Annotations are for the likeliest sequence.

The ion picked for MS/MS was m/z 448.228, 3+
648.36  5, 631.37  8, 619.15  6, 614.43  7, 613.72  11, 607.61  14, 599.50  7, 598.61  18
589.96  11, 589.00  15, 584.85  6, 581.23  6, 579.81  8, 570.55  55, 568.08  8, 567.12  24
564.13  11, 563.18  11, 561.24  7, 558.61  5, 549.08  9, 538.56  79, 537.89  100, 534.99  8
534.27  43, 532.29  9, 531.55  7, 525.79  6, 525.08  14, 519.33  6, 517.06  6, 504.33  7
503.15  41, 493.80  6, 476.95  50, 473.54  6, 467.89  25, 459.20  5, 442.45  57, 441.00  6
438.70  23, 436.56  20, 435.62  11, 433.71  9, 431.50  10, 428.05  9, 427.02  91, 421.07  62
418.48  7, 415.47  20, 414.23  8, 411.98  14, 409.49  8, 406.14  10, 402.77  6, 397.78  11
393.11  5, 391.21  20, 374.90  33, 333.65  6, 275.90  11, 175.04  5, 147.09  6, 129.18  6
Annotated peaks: y1 at 147.09; y4 at 503.15; y5 at 631.37; y6++ at 397.78; b3 at 391.21; b5 at 549.08; b7++ at 421.07; b2 or y2 at 275.90; y8++ or b8++ at 476.95; b9-H2O++ or y9-H2O++ at 525.08; y9++ or b9++ at 534.27; b10++ or y10++ at 598.61; prec-H2O+++ at 442.45; y4 isotope at 504.33
Best candidate: M[Oxidation]KDGTYKLNEK
Probability: 99%
Matched intensity: 31%
Backbone bonds with an ion: 5 of 10

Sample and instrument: Species of origin: Lactiplantibacillus plantarum WCFS1. Sample conditions: strain: WCFS1; material: culture supernatant proteins; medium: chemically defined medium; extract: TCA precipitation, SDS-PAGE gel slices; genotype: lgt deletion mutant; fraction: gel slice 5. Proteins were subjected to digestion with trypsin. How were the spectra acquired? On LTQ Orbitrap, using CID. Expect fragment mass errors of up to 0.5 m/z.